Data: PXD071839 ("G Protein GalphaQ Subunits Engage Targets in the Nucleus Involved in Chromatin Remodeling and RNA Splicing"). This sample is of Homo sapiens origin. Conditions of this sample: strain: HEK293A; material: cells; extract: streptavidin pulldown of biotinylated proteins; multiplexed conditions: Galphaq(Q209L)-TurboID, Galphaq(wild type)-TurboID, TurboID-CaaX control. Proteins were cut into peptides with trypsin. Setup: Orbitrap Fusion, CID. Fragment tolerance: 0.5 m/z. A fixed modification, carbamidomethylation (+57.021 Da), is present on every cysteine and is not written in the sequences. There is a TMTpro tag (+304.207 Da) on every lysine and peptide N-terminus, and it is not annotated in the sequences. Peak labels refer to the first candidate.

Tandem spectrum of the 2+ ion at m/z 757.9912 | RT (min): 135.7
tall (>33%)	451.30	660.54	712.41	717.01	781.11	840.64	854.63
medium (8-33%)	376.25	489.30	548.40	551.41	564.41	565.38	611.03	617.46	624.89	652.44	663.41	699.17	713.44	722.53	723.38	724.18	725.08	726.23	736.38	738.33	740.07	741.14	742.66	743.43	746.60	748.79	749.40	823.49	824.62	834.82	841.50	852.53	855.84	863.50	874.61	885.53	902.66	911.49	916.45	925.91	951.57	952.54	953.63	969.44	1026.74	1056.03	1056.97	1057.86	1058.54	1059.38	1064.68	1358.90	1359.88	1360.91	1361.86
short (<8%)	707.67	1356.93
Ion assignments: {"y1": 451.30, "y2": 564.41, "y3": 663.41, "y5": 863.50, "y6": 1026.74, "b1": 376.25, "b2": 489.30, "b3": 652.44, "b5": 852.53, "b6": 951.57, "b7": 1064.68, "b6 13C": 952.54}
Peptide call: AIYSIVLK
Assignment confidence: 0.99
Mods: only the fixed ones
Molecular formula: C60[13C]14H125N11[15N]4O17
Monoisotopic mass: 1513.9729 Da
Precursor error: -3.3 ppm
Cleavages seen: 6 of 7
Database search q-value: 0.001
Precursor neutral mass: 1513.968 Da